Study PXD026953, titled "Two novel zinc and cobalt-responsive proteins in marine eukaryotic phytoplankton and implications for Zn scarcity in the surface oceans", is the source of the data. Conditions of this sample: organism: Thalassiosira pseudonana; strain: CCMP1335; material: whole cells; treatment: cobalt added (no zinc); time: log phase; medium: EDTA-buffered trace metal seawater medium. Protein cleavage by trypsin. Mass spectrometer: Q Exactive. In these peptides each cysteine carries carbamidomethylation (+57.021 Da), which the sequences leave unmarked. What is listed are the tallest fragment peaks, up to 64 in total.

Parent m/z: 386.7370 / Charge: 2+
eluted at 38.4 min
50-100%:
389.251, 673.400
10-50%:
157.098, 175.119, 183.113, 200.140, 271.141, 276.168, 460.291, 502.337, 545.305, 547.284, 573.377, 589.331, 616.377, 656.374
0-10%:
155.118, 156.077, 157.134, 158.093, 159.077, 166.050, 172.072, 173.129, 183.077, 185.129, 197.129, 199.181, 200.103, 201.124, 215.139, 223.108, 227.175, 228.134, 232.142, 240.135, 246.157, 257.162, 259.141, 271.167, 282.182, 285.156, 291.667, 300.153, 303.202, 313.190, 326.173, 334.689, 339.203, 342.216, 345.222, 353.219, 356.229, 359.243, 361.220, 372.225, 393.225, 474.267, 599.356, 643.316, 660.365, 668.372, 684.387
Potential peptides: {"VGNLITR": 0.99}
Modified residues: none | Chemical formula: C33H61N11O10 | Precursor error: -1.1 ppm | Matched intensity: 66% | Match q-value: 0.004 | Protein: Fucoxanthin chlorophyll a/c protein 6 (Lhcf6, B8BX92) | Position in protein: 78-84 | Termini: one end was not made by the enzyme | Order not shown by the fragments: none
Assigned peaks:
b2: 157.10
y1-NH3: 158.09
internal GN: 172.07
y1: 175.12
internal IT-H2O: 197.13
internal LI-CO: 199.18
internal NL-CO: 200.14
internal IT: 215.14
internal LI: 227.18
internal NL: 228.13
y2-NH3: 259.14
b3: 271.14
y2: 276.17
internal GNL: 285.16
y3-NH3: 372.23
y3: 389.25
y4: 502.34
y5-NH3: 599.36
y5: 616.38
y6-NH3: 656.37
y6: 673.40